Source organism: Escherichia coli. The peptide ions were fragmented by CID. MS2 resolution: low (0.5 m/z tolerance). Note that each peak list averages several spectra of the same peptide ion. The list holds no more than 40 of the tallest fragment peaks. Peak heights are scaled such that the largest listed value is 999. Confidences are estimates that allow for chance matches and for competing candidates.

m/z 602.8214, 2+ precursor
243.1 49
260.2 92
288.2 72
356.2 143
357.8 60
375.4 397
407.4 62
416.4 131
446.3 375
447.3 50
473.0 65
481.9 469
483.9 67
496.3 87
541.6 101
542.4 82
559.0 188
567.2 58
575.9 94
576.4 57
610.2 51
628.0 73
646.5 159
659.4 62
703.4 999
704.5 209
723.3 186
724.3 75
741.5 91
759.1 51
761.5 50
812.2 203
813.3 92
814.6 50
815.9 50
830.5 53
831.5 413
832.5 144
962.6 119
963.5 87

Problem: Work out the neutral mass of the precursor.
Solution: 1203.628 Da = 2 × (m/z − 1.00728).

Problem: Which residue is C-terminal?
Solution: Arginine, written R.

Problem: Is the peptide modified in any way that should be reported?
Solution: No, none to report.

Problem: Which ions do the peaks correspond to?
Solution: 243.1: b(2), 288.2: y(2), 356.2: b(3)-H2O, 375.4: y(3), 416.4: y(8)(2+), 446.3: y(4), 447.3: y(4) 13C, 481.9: y(9)(2+), 646.5: y(6), 703.4: y(7), 704.5: y(7) 13C, 741.5: b(7)-H2O, 814.6: y(8)-NH3, 830.5: b(8), 831.5: y(8), 832.5: y(8) 13C, 962.6: y(9), 963.5: y(9) 13C

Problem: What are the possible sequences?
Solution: ELMQGSLASLR (confidence 0.99)

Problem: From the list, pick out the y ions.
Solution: y2, y3, y4, y6, y7, y8 and y9.